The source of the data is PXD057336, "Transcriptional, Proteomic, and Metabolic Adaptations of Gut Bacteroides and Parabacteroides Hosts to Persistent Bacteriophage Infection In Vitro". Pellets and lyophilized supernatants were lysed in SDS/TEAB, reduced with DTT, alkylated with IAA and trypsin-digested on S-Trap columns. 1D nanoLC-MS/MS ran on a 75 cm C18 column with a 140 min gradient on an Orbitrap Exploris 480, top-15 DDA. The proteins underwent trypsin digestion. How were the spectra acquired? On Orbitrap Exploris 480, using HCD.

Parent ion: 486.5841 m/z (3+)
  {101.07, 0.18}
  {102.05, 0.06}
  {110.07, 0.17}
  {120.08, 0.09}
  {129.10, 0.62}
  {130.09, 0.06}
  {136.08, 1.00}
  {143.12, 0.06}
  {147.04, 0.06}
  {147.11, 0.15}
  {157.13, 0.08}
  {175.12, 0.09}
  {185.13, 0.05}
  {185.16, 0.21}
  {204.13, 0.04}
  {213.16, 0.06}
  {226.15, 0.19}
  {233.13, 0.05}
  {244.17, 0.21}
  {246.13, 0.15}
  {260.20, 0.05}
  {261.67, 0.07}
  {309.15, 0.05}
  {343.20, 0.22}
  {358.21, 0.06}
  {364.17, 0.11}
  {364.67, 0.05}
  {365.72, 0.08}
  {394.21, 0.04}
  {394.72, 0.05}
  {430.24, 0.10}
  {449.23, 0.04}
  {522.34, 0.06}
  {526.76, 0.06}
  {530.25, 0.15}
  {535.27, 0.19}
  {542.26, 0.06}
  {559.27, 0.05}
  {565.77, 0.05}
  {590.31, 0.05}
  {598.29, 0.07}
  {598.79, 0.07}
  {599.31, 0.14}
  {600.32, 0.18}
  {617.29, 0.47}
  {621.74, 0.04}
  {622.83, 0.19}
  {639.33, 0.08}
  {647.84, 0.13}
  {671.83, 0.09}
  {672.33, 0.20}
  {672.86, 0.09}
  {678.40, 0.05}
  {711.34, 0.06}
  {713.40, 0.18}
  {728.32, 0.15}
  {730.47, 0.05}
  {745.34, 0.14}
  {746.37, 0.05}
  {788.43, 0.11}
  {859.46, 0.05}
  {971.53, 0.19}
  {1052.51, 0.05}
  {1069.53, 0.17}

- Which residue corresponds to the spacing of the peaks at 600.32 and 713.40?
  The residue matching the gap of 113.08 is leucine or isoleucine (L/I), residue mass 113.08.

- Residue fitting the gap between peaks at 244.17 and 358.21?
  gap=114.04; residue=asparagine (N); residue mass=114.04

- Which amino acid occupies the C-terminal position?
  K, lysine.

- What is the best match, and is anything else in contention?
  YPKPGGIQSGDNPK, 99%

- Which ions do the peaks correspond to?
  101.07 imm Q; 129.10 y1-H2O; 130.09 y1-NH3; 136.08 imm Y; 147.11 y1; 226.15 y2-H2O; 233.13 a2; 244.17 y2; 309.15 y6²⁺; 358.21 y3; 364.17 y7-H2O²⁺; 449.23 y9-H2O²⁺; 526.76 y11-NH3²⁺; 530.25 y5; 535.27 y11²⁺; 542.26 b11-NH3²⁺; 590.31 y12-H2O²⁺; 598.79 b12-H2O²⁺; 599.31 y12²⁺; 600.32 b6; 617.29 y6; 639.33 y13-NH3²⁺; 647.84 y13²⁺; 713.40 b7; 728.32 y7-NH3; 745.34 y7; 1052.51 y11-NH3; 1069.53 y11

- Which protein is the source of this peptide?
  TonB-dependent Receptor Plug Domain protein (BILFYP9_04112, A0A6N2X2N5, Bacteroides intestinalis), residues 923 to 936 (shared; other genes: 2).

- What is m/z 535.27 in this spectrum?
  The m/z 535.27 peak is y11²⁺, meaning the last 11 residues (PGGIQSGDNPK), charge 2+.